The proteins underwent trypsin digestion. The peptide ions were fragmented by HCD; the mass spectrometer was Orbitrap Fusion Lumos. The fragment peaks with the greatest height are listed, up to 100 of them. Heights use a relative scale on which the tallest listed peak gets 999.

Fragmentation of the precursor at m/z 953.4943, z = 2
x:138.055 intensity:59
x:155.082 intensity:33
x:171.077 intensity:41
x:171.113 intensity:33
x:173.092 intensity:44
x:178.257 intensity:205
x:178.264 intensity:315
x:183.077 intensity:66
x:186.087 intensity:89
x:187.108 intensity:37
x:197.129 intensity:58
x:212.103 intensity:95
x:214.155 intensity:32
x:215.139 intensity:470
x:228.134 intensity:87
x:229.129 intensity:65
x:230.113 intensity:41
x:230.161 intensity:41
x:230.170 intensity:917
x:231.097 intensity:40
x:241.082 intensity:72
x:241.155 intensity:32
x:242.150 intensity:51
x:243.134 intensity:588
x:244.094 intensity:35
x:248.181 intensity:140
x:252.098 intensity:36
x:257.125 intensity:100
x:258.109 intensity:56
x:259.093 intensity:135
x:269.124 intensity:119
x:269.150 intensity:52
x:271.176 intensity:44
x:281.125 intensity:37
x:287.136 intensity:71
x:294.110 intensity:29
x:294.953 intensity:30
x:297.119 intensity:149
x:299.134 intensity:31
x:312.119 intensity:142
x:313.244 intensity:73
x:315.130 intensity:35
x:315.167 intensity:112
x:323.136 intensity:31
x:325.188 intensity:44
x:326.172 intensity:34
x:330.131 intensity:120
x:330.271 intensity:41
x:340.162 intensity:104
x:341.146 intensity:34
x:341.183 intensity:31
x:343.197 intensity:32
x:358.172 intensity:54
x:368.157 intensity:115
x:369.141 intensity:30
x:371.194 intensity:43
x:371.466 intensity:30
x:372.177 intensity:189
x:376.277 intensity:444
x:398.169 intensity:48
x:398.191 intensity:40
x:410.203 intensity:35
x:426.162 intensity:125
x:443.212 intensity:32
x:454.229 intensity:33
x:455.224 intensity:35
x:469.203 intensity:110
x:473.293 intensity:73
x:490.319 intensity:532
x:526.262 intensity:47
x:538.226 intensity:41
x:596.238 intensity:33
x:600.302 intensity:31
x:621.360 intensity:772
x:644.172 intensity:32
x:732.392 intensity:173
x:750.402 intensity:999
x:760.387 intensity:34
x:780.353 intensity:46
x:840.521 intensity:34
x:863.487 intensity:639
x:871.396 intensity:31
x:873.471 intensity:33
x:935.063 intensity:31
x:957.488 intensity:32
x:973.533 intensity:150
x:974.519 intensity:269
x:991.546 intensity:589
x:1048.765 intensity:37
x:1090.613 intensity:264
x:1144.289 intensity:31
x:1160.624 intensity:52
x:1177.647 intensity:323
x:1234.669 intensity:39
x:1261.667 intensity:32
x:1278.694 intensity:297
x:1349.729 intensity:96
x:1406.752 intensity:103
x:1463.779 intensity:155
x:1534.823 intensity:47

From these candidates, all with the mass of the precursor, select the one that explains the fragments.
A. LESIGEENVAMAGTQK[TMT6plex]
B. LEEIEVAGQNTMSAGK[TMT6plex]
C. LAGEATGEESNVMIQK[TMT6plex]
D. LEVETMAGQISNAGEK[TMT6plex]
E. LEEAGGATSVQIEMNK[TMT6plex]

Which one? E, LEEAGGATSVQIEMNK[TMT6plex]. Matches among the b and y ions: 2 for A, 4 for B, 5 for C, 2 for D and 17 for E.

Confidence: almost certain, 99%
Assignments: 155.082: int AT-H2O; 173.092: int AT; 186.087: int AGG; 187.108: int SV; 212.103: int GAT-H2O; 214.155: int QI-CO; 215.139: a2; 228.134: int VQ; 230.113: int GAT; 230.170: whole tag; 231.097: int EE-CO; 241.082: int EE-H2O; 242.150: int QI; 243.134: b2; 257.125: int AGGA; 258.109: int EAG; 259.093: int EE; 287.136: int GGAT; 312.119: int EEA-H2O; 315.130: int EAGG; 315.167: int SVQ; 330.131: int EEA; 371.194: int QIE; 372.177: b3; 376.277: y1; 443.212: b4; 473.293: y2-NH3; 490.319: y2; 621.360: y3; 732.392: y12++; 750.402: y4; 863.487: y5; 973.533: y6-H2O; 974.519: y6-NH3; 991.546: y6; 1090.613: y7; 1160.624: y8-NH3; 1177.647: y8; 1261.667: y9-NH3; 1278.694: y9; 1349.729: y10; 1406.752: y11; 1463.779: y12; 1534.823: y13